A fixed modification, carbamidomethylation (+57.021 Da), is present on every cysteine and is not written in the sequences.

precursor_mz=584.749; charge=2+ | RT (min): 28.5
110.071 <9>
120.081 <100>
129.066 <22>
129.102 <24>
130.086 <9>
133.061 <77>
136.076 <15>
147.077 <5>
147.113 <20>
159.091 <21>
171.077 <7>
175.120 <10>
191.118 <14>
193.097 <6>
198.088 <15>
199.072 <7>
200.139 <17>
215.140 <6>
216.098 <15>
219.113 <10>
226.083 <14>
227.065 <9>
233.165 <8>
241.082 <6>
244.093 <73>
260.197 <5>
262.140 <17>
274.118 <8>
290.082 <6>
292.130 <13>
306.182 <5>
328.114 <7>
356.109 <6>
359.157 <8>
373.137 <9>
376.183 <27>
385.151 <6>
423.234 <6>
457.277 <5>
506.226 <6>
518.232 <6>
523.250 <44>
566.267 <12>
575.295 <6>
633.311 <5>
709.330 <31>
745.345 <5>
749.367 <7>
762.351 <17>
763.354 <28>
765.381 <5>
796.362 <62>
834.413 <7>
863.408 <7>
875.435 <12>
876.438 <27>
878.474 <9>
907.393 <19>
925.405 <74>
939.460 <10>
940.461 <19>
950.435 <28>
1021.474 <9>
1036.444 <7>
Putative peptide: DQESWFNDK 99%
Mods: none; Calculated mass: 1167.4833 Da; Matched intensity: 55%; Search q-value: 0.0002; Order taken from the database: D1-Q2
Ions assigned: {"y1": 147.113, "y2": 262.140, "y3": 376.183, "y4": 523.250, "y5": 709.330, "y6": 796.362, "y7": 925.405, "b2": 244.093, "b3": 373.137, "y1-H2O": 129.102, "y1-NH3": 130.086, "y3-NH3": 359.157, "y4-NH3": 506.226, "y7-H2O": 907.393, "y8-NH3": 1036.444, "y8-H2O^2": 518.232, "b2-H2O": 226.083, "b2-NH3": 227.065, "b3-NH3": 356.109, "a2": 216.098, "internal-SW": 274.118, "F immonium": 120.081, "W immonium": 159.091}

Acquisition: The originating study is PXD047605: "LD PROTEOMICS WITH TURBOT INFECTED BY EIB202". Origin (species): Scophthalmus maximus. The enzyme used for digestion was trypsin. MS2 spectra: HCD, acquired on Q Exactive HF.